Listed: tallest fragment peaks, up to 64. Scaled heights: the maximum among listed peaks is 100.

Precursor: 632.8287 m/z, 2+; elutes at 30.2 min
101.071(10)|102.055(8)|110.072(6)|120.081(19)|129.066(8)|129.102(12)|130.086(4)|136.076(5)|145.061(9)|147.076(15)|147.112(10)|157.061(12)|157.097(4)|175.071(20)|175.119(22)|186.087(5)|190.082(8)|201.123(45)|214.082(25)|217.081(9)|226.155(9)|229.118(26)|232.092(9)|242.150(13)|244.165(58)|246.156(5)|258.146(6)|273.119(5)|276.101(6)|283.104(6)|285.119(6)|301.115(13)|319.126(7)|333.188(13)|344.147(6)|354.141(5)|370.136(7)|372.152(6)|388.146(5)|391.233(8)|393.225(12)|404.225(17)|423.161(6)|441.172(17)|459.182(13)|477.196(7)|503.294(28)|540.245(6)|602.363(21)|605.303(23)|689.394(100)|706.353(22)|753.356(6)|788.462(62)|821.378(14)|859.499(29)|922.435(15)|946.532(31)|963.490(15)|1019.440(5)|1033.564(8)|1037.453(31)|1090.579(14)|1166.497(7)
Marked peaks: 175.12 [y1+ +R], 246.16 [y2+ +A], 333.19 [y3+ +S], 404.23 [y4+ +A], 503.29 [y5+ +V], 602.36 [y6+ +V], 689.39 [y7+ +S], 788.46 [y8+ +V], 859.50 [y9+ +A], 946.53 [y10+ +S], 1033.56 [y11+ +S], 1090.58 [y12+ +G], 175.07 [b2+ +SS], 232.09 [b3+ +G], 319.13 [b4+ +S], 477.20 [b6+ +SA], 157.06 [b2-H2O+], 214.08 [b3-H2O+], 301.12 [b4-H2O+], 388.15 [b5-H2O+], 459.18 [b6-H2O+], 147.08 [a2+], 145.06 [int(SG)], 258.15 [int(SAV)]
Plausible peptides:
  SSGSSAVSVVASAR (0.99)
Mods: none | Calculated mass: 1263.6419 Da | Error: +0.8 ppm | Bonds covered: 12 of 13 | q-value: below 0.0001 | From protein: Lipoprotein (MXAN_3103, Q1D7R7) | Taxon: Myxococcus xanthus | Residues the ladder does not order: none
Further peaks fit a co-eluting peptide: VEDTDTPDAFR (2+), giving 229.12 [b2+], 344.15 [b3+], 393.23 [y3+], 605.30 [y5+], 706.35 [y6+], 821.38 [y7+], 1037.45 [y9+], 1166.50 [y10+]

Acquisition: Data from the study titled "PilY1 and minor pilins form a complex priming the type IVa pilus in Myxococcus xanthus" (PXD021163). The sample was obtained from Myxococcus xanthus DK 1622. Sample conditions: strain: DK1622 derivative. The enzyme used for digestion was trypsin. Instrument for these spectra: Q Exactive.